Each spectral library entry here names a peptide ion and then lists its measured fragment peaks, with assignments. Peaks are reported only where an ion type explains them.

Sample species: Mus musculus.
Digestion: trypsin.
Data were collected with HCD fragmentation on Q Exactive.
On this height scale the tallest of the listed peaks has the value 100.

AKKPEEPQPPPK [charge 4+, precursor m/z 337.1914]
(101.07, 7) (Imm-Q)
(129.10, 89) (y1-18)
(130.09, 13) (y1-17)
(147.11, 28) (y1)
(195.11, 15) (int. PP)
(199.11, 6) (int. PE-28)
(200.14, 14) (b2)
(209.09, 9) (int. PE-18)
(219.64, 21) (y4^2)
(226.12, 8) (int. PQ)
(226.15, 22) (y2-18)
(227.10, 18) (int. PE)
(244.16, 92) (y2)
(323.21, 8) (y3-18)
(333.18, 9) (b6-18^2)
(341.22, 100) (y3)
(342.19, 33) (b6^2)
(356.14, 18) (int. PEE)
(381.71, 8) (b7-18^2)
(390.72, 49) (b7^2)
(438.27, 42) (y4)
(446.23, 10) (b8-17^2)
(484.24, 8) (int. KPEE)
(665.36, 8) (b6-18)
(683.37, 22) (b6)
Confidence: secure

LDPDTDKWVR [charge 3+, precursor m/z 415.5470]
(86.10, 100) (Imm-L/I)
(159.09, 4) (Imm-W)
(175.12, 27) (y1)
(185.09, 27) (int. DP-28)
(201.12, 37) (a2)
(213.09, 31) (int. DP)
(217.08, 5) (int. DT)
(229.12, 19) (b2)
(244.13, 4) (int. DK)
(274.19, 15) (y2)
(294.68, 5) (y4^2)
(314.13, 6) (int. PDT)
(339.51, 5) (y8^3)
(352.20, 4) (y5^2)
(393.72, 5) (y6-18^2)
(402.72, 15) (y6^2)
(429.16, 11) (int. DPDT)
(451.23, 6) (y7-18^2)
(460.23, 22) (y7^2)
(460.27, 27) (y3)
(499.76, 14) (y8-18^2)
(508.76, 66) (y8^2)
(566.27, 4) (y9^2)
(588.36, 39) (y4)
(703.39, 18) (y5)
(804.43, 37) (y6)
(901.45, 7) (y7-18)
(902.44, 4) (y7-17)
(919.46, 45) (y7)
Confidence: secure

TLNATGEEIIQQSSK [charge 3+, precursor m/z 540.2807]
(129.10, 79) (y1-18)
(130.09, 25) (y1-17)
(147.11, 50) (y1)
(159.08, 15) (int. TG)
(187.07, 25) (int. GE)
(187.14, 100) (a2)
(215.14, 43) (b2)
(228.13, 17) (int. LN)
(234.14, 24) (y2)
(242.15, 25) (int. IQ)
(321.18, 37) (y3)
(329.18, 30) (b3)
(400.22, 19) (b4)
(431.22, 20) (y4-18)
(432.21, 19) (y4-17)
(449.23, 36) (y4)
(559.28, 40) (y5-18)
(560.27, 60) (y5-17)
(577.29, 54) (y5)
(690.38, 97) (y6)
(803.46, 19) (y7)
(816.37, 18) (b8)
Confidence: secure

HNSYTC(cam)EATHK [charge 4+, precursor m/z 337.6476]
(102.05, 8) (Imm-E)
(110.07, 73) (Imm-H)
(129.10, 20) (y1-18)
(130.09, 17) (y1-17)
(133.04, 10) (Imm-C(cam))
(136.08, 100) (Imm-Y)
(147.11, 21) (y1)
(161.07, 9) (b3-18^2)
(235.08, 10) (b2-17)
(239.11, 9) (int. TH)
(252.11, 47) (b2)
(262.08, 12) (int. TC(cam))
(266.16, 11) (y2-18)
(284.17, 14) (y2)
(321.13, 12) (b3-18)
(385.22, 9) (y3)
(456.25, 11) (y4)
(567.29, 7) (y5-18)
(585.30, 15) (y5)
Confidence: secure

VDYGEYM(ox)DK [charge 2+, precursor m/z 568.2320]
(84.04, 9) (Imm-E-18)
(84.08, 18) (Imm-K-17)
(102.05, 16) (Imm-E)
(129.10, 19) (y1-18)
(136.07, 100) (Imm-Y)
(147.11, 16) (y1)
(187.11, 35) (a2)
(215.10, 19) (b2)
(345.18, 12) (y3-64)
(409.17, 13) (y3)
(508.24, 10) (y4-64)
(572.23, 15) (y4)
(694.30, 22) (y6-64)
(701.28, 8) (y5)
(758.30, 34) (y6)
(857.36, 20) (y7-64)
(921.36, 21) (y7)
(972.39, 13) (y8-64)
(1036.39, 16) (y8)
Confidence: secure